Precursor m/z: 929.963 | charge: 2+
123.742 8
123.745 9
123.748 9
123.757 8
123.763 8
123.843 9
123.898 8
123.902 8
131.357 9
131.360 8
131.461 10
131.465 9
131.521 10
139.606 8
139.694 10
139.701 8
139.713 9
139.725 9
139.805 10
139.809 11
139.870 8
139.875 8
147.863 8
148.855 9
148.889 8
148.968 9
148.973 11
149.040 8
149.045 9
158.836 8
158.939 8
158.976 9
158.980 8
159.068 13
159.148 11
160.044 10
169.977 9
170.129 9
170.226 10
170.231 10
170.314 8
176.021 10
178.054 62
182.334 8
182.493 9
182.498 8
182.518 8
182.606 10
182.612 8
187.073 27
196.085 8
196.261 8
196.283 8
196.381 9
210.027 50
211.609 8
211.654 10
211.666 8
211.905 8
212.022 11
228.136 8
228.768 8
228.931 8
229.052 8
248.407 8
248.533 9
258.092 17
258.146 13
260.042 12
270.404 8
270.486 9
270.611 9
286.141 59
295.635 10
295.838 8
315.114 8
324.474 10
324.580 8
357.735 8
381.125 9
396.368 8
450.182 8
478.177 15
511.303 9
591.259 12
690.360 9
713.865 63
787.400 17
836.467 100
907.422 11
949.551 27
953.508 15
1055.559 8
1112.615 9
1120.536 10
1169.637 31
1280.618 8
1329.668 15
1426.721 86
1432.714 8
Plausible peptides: {"GEVFPC(+57.02)GYLPVEAGHVK": "99%"}
Calculated monoisotopic mass: 1857.9084 Da; Intensity explained: 37%; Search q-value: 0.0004; Neutral mass: 1857.911 Da; Order not fixed by the main ion series: G1-E2, P10-E12, A13-K17
Annotated peaks:
836.467 → y8
1426.721 → y13
713.865 → y13++
286.141 → b3
1169.637 → y11
187.073 → b2
949.551 → y9
787.400 → y14++
478.177 → internal-PC(+57.02)GY
1329.668 → y12
258.146 → a3
591.259 → internal-PC(+57.02)GYL
511.303 → y5
1112.615 → y10
381.125 → internal-C(+57.02)GY
315.114 → internal-PC(+57.02)G

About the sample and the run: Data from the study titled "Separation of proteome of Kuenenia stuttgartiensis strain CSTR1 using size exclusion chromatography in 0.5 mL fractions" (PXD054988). Sampled organism(s): Candidatus Kuenenia stuttgartensis. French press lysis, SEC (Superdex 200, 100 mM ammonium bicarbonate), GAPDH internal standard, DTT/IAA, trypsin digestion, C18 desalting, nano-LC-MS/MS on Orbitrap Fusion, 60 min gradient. Sample conditions: run type: fraction series; strain: CSTR1; material: cell extract; extract: size exclusion fraction F18 (0.5 mL); fraction: F18. Enzyme: trypsin. MS/MS on Orbitrap Fusion, fragmentation by HCD.